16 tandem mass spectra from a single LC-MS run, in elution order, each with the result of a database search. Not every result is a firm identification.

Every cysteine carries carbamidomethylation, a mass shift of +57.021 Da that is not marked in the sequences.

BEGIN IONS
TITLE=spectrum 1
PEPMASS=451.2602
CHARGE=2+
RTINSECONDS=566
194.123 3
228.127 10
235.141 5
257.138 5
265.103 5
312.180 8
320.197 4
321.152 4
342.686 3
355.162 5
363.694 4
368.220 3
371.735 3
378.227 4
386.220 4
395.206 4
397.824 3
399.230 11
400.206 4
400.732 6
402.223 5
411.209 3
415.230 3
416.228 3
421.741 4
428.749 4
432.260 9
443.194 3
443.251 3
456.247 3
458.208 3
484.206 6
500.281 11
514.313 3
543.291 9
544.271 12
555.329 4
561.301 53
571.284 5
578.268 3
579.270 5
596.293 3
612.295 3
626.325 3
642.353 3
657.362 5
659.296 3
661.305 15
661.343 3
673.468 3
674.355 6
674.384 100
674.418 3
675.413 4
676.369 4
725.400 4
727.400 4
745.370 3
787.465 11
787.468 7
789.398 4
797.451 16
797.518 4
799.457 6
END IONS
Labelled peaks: [(415.23, "y3-NH3"), (432.26, "y3"), (543.29, "y4-H2O"), (544.27, "y4-NH3"), (561.30, "y4"), (657.36, "y5-NH3"), (674.38, "y5"), (727.40, "b6"), (787.47, "y6")]
Interpretation: NIIEKER (very likely)
Error: +3.3 ppm
Neutral mass: 900.506 Da

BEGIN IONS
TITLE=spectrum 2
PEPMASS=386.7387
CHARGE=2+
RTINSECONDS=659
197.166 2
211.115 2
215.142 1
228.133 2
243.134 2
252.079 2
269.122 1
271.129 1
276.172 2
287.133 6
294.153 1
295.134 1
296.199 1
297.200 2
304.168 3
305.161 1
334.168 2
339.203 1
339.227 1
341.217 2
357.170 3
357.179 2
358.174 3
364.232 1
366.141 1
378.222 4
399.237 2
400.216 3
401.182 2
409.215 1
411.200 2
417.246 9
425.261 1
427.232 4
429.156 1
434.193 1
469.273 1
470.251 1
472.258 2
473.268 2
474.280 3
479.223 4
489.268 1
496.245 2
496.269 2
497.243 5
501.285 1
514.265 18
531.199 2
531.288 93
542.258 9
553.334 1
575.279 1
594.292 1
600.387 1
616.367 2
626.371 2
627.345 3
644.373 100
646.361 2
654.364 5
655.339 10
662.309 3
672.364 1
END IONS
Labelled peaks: -
Interpretation: no reliable match
Neutral mass: 771.463 Da

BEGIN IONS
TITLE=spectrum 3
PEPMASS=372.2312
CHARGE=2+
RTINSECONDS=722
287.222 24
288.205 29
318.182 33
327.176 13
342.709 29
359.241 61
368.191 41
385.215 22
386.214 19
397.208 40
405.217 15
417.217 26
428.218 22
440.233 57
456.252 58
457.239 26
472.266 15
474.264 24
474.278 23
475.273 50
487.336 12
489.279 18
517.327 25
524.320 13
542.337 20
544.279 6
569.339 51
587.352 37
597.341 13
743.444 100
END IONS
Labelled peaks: -
Interpretation: unknown
Neutral mass: 742.448 Da

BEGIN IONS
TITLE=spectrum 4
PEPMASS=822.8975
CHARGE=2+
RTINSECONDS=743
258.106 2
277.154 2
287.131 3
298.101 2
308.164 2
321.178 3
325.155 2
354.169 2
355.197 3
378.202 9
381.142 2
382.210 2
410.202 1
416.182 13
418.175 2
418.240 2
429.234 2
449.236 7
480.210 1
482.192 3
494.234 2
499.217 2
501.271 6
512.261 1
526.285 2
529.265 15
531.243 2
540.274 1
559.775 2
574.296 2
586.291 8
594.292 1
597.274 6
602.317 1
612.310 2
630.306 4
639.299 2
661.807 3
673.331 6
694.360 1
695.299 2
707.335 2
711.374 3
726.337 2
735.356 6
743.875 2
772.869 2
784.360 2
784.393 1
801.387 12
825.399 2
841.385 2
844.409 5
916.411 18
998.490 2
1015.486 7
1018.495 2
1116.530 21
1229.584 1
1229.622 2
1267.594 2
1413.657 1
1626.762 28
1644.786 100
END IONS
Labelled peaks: -
Interpretation: none found
Neutral mass: 1643.780 Da

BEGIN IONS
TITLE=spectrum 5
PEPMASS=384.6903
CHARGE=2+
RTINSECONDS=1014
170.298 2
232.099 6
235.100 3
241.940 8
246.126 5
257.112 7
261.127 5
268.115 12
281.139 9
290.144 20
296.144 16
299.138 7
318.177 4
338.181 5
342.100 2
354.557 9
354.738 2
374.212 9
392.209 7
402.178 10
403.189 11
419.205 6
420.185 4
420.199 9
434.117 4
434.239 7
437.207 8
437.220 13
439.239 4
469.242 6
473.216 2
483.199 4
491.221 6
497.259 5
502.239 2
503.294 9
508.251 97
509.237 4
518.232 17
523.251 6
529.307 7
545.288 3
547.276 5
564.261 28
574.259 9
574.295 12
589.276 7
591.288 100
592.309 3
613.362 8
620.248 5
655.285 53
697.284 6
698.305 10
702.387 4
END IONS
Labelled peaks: -
Interpretation: no confident match
Neutral mass: 767.366 Da

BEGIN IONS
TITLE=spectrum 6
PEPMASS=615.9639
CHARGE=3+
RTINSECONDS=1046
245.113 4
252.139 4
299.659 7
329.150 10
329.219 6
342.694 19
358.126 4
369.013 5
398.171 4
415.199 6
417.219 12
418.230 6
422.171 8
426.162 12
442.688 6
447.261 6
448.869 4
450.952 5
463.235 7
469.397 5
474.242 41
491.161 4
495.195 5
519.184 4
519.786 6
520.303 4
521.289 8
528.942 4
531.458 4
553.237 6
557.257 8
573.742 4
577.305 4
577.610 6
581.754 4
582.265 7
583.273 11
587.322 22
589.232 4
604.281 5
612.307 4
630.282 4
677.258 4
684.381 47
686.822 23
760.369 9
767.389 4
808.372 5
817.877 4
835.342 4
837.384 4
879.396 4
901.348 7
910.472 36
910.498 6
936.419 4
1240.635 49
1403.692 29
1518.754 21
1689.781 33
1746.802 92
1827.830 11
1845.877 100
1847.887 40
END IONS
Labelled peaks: -
Interpretation: not identified
Neutral mass: 1844.870 Da

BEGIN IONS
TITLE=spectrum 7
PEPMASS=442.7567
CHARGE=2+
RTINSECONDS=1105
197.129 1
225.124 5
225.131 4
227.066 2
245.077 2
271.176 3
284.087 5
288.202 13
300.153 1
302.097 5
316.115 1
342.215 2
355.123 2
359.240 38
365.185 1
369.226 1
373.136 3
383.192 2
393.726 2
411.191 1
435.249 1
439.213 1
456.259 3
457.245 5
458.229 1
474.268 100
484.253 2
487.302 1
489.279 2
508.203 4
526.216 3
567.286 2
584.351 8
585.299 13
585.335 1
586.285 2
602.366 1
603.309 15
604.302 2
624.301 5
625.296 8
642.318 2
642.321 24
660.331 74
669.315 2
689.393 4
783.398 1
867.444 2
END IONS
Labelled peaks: -
Interpretation: no peptide assigned
Neutral mass: 883.499 Da

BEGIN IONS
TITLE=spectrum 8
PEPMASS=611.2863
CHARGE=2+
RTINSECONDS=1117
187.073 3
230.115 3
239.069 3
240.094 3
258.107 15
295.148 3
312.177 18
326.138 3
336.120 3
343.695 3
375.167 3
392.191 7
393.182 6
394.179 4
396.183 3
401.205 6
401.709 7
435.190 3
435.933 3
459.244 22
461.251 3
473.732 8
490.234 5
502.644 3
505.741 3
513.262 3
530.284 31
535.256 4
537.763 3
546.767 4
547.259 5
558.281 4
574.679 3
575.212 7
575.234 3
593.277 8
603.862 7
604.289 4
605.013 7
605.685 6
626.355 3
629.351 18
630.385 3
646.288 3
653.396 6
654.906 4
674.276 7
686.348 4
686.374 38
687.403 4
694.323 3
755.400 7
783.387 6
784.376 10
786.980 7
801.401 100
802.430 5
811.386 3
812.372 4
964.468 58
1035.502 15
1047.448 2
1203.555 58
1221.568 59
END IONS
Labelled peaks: -
Interpretation: unidentified
Neutral mass: 1220.558 Da
Several fragments fit a peptide of similar m/z: EGAYNGVAFHR [z=2] - b2 187.07, b3 258.11, y2 312.18, y3 459.24, y4 530.28, y5 629.35, y6 686.37

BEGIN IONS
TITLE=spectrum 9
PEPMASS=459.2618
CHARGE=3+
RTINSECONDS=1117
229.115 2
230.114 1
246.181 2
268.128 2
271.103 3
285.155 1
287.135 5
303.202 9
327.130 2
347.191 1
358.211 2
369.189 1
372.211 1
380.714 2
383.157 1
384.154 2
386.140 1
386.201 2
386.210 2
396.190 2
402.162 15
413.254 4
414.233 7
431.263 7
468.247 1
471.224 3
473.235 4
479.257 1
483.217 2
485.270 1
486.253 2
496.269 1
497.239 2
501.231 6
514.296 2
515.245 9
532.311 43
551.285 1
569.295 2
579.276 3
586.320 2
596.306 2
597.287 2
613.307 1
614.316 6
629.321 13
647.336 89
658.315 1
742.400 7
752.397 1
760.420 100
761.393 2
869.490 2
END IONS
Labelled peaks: -
Interpretation: no confident match
Neutral mass: 1374.764 Da
Several fragments fit a peptide of similar m/z: GVLDTQGVK [z=2] - y2 246.18, y3 303.20, y4 431.26, b5 486.25, y5 532.31, b6 614.32, y6 647.34, y7 760.42

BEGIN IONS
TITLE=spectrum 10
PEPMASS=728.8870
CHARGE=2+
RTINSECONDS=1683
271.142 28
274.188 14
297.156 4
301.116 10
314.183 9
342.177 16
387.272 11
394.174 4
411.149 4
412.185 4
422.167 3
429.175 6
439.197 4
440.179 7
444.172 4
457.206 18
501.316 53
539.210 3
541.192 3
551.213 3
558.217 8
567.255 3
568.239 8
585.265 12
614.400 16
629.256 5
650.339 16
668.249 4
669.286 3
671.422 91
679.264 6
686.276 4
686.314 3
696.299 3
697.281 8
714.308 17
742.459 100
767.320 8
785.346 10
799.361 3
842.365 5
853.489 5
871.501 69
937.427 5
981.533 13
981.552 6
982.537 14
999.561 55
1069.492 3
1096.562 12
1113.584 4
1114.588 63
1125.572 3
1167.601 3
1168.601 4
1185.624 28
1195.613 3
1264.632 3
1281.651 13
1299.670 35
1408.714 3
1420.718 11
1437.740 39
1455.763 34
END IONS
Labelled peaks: -
Interpretation: not identified
Neutral mass: 1455.759 Da
Several fragments fit a peptide of similar m/z: GVNADQEAGINIVR [z=2] - b3 271.14, y2 274.19, b4 342.18, y3 387.27, b5 457.21, y4 501.32, b6 585.27, y5 614.40, y6 671.42, b7 714.31, y7 742.46, b8 785.35, b9 842.37, y8 871.50, y9 999.56, b11 1069.49, y10 1114.59, y11 1185.62, b13 1281.65, y12 1299.67

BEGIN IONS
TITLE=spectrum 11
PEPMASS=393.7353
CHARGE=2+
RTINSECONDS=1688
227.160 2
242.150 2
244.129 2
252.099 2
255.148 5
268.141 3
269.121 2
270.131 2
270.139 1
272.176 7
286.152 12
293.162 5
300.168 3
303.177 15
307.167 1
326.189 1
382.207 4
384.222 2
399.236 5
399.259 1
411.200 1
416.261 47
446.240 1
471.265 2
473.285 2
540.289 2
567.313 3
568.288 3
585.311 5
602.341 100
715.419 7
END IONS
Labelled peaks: [(242.15, "int. GLA"), (286.15, "y3-NH3"), (300.17, "int. NKG"), (303.18, "y3"), (399.24, "y4-NH3"), (416.26, "y4"), (473.29, "y5"), (715.42, "y7")]
Interpretation: ANKGLAGR (toss-up)
Neutral mass: 785.456 Da

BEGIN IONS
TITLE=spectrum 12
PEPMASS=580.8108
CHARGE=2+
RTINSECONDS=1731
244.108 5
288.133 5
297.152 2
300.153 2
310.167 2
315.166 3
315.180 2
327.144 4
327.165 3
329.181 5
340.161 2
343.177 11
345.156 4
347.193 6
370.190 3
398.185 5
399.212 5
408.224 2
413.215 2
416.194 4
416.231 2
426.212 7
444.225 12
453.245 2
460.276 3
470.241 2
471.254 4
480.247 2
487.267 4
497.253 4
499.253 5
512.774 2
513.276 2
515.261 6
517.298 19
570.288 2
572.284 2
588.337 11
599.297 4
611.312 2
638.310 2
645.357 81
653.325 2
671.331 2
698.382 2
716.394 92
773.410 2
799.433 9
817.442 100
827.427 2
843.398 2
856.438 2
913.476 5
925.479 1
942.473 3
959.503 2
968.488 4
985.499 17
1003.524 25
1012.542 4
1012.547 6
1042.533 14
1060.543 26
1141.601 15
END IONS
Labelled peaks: -
Interpretation: not identified
Neutral mass: 1159.607 Da
Several fragments fit a peptide of similar m/z: VGWTAGAGLEAK [z=2] - b3 343.18, y3 347.19, b4 444.23, y4 460.28, b5 515.26, y5 517.30, b6 572.28, y6 588.34, y7 645.36, y8 716.39, y9 817.44, b10 942.47, y10 1003.52, y11 1060.54

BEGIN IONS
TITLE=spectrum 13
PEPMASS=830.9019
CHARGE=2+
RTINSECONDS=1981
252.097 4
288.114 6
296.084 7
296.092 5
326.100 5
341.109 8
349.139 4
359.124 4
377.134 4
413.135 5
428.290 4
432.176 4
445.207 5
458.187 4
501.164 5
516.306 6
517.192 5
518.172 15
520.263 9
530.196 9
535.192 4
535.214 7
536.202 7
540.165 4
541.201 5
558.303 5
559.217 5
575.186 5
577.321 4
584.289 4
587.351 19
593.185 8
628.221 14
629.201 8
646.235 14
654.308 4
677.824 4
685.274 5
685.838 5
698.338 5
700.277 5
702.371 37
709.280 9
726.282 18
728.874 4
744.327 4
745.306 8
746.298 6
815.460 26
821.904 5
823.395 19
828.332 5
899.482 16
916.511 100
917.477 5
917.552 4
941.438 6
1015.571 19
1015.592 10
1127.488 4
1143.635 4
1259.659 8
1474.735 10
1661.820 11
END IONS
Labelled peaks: -
Interpretation: no confident match
Neutral mass: 1659.789 Da

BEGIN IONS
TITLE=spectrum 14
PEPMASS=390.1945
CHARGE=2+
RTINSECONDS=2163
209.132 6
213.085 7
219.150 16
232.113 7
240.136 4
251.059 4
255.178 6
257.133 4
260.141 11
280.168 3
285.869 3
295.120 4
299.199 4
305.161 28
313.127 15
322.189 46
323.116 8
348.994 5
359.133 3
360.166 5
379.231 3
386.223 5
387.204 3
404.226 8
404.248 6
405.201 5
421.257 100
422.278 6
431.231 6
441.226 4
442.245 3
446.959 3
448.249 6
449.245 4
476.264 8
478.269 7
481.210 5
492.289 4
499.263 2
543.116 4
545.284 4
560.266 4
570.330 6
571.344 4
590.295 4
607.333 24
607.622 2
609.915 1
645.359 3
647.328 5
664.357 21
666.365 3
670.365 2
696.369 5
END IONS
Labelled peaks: -
Interpretation: none found
Neutral mass: 778.374 Da

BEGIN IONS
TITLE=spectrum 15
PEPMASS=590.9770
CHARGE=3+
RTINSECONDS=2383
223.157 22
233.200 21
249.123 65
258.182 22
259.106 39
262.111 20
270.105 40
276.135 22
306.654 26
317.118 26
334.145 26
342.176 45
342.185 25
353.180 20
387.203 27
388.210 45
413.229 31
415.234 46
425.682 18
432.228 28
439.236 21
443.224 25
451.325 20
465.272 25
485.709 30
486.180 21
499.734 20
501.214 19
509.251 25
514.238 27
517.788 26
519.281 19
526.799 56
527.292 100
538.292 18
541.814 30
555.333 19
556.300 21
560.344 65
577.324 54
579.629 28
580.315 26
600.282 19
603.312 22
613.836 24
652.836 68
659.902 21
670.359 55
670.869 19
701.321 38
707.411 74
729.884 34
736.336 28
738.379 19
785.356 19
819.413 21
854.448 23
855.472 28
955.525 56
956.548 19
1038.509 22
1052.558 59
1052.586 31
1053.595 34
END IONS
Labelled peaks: -
Interpretation: no reliable match
Neutral mass: 1769.909 Da

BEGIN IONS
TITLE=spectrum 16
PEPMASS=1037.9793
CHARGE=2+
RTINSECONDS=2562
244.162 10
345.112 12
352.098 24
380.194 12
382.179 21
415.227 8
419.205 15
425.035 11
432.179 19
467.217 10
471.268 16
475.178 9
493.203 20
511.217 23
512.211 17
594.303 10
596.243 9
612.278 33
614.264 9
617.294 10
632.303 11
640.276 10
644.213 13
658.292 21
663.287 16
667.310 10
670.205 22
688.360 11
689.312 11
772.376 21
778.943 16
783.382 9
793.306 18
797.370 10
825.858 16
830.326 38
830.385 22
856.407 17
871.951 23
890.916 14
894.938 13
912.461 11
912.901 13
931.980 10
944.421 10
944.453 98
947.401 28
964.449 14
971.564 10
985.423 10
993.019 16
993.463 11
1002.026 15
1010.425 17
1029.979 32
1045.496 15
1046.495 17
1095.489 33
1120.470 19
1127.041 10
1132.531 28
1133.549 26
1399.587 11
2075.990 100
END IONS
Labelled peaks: -
Interpretation: unknown
Neutral mass: 2073.944 Da

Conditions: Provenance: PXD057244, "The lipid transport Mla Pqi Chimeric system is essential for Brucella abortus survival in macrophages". The sample is from Brucella abortus. The study characterises Mpc, a lipid transport complex with homology to the Mla and Pqi systems, in Brucella abortus, looking at its roles in envelope stress tolerance, macrophage survival and outer membrane vesicle lipid composition. This proteomics dataset is a Strep-tag pull-down of MpcA from a strain carrying chromosomal MpcA-StrepTag, used to identify its interaction partners. The sample: material: cell lysate; extract: Strep-tag affinity pull-down of MpcA (MagStrep XT beads). Protein digestion was performed with trypsin. Note that the instrument was timsTOF Pro.